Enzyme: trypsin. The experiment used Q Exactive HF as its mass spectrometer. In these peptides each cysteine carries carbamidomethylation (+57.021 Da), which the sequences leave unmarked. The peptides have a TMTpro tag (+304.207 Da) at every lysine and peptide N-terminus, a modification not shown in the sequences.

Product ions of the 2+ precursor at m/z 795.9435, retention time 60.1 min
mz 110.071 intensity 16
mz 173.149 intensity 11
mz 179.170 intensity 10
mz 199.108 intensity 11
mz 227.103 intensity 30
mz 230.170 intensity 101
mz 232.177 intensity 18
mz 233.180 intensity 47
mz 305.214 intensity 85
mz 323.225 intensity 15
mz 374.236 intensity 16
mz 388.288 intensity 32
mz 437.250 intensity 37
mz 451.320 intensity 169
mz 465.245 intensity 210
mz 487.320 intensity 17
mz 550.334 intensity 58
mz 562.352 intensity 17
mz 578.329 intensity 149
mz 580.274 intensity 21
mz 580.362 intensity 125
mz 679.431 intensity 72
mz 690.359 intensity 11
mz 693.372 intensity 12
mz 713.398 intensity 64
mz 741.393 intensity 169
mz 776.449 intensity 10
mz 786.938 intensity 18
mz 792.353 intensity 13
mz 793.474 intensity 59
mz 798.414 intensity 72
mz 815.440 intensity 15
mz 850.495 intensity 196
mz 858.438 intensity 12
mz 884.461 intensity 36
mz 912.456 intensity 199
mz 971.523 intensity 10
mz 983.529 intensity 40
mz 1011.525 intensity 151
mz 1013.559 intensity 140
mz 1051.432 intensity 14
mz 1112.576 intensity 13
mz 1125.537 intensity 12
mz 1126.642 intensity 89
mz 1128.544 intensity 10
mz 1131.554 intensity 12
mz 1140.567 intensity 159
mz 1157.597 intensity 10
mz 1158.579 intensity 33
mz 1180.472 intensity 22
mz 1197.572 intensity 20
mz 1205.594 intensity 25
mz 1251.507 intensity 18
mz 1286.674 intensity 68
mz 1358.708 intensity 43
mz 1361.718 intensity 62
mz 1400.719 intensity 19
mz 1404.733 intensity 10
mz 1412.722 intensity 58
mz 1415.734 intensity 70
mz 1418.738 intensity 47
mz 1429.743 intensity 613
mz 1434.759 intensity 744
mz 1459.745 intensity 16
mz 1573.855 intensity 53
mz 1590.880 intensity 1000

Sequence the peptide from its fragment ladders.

The precursor appears at m/z 795.9435 with charge 2+; its neutral mass is 1589.872 Da.

The y-ion series, read from the C-terminus, with a start of 19.018 (water plus a proton):
y1 451.320: +432.302 = K(+304.21)
y2 580.362: +129.042 = E
y3 679.431: +99.069 = V
y4 793.474: +114.043 = N
y5 850.495: +57.021 = G
y6 1013.559: +163.064 = Y
y7 1126.642: +113.083 = L/I
Delta (MH+ - last y): 464.24 = C(+57.02) with the terminal +304.21

b series from the N-terminal end, starting value H+ (1.007):
b1 465.245: +464.238 = C(+57.02) with the terminal +304.21
b2 578.329: +113.084 = L/I
b3 741.393: +163.064 = Y
b4 798.414: +57.021 = G
b5 912.456: +114.042 = N
b6 1011.525: +99.069 = V
b7 1140.567: +129.042 = E
What is left from the last b ion to MH+ less water: 432.30 = K(+304.21)

The peptide that matches is CLYGNVEK, with a calculated mass of 1589.873 Da. Telling L from I takes more than these masses.

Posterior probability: 0.99
Assignments: 305.21 (whole tag); 437.25 (a1); 451.32 (y1); 465.25 (b1); 550.33 (a2); 562.35 (y2-18); 578.33 (b2); 580.36 (y2); 679.43 (y3); 713.40 (a3); 741.39 (b3); 776.45 (y4-17); 786.94 (p-18^2); 793.47 (y4); 798.41 (b4); 850.50 (y5); 884.46 (a5); 912.46 (b5); 983.53 (a6); 1011.53 (b6); 1013.56 (y6); 1112.58 (a7); 1126.64 (y7); 1140.57 (b7); 1590.88 (p)